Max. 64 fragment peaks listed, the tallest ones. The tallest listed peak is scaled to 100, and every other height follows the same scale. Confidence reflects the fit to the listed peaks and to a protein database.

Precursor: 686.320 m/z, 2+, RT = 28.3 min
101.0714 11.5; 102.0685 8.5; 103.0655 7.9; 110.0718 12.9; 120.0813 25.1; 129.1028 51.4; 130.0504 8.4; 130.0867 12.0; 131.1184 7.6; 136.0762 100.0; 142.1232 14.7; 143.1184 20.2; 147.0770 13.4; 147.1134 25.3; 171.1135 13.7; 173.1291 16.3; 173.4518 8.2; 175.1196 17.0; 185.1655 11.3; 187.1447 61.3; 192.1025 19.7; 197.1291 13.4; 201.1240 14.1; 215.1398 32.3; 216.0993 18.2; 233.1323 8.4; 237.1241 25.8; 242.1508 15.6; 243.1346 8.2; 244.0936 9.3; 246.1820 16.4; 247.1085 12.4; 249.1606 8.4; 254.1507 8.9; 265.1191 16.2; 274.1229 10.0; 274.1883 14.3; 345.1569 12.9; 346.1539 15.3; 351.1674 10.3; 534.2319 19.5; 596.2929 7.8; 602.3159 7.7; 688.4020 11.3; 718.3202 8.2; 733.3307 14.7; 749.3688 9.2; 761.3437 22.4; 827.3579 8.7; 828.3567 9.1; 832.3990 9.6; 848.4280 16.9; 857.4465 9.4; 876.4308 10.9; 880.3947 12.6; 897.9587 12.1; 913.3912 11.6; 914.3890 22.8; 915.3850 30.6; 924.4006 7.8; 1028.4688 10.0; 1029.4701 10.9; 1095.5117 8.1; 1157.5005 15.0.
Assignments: 147.0770 = y1; 534.2319 = y4; 733.3307 = y6; 880.3947 = y7; 1157.5005 = y10; 215.1398 = b2; 130.0504 = y1-NH3; 216.0993 = y2-H2O; 197.1291 = b2-H2O; 254.1507 = b3-H2O; 187.1447 = a2; 101.0714 = Imm-Q; 110.0718 = Imm-H; 120.0813 = Imm-F; 136.0762 = Imm-Y
Candidate peptides:
1. ITGGYFAQHYSQ (confidence 0.85)
Modified residues: none; Formula: C63H86N16O19; Theoretical neutral mass: 1370.6255 Da; Share of listed intensity explained: 35%; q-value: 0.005; Order not fixed by the main ion series: I1-T2, G3-Y5, A7-Q8, H9-S11

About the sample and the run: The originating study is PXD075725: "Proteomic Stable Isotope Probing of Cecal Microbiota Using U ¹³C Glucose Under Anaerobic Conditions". Proteins extracted from anaerobic cultures, FASP trypsin digestion (30 kDa filters), desalted; 1 µg peptides on XSelect CSH C18 nanoLC, 90 min gradient, Orbitrap Fusion DDA, HCD MS2 at 30,000 resolution, 5 m/z isolation window. Sample conditions: organism: mouse cecal microbiota; treatment: 100% U-13C glucose labelling; medium: deoxygenated M9 medium with 0.3 g/L sodium thioglycolate; setting: anaerobic incubation. Digestion enzyme: trypsin. Peptides were fragmented with HCD and the spectra were recorded on Orbitrap Fusion Lumos.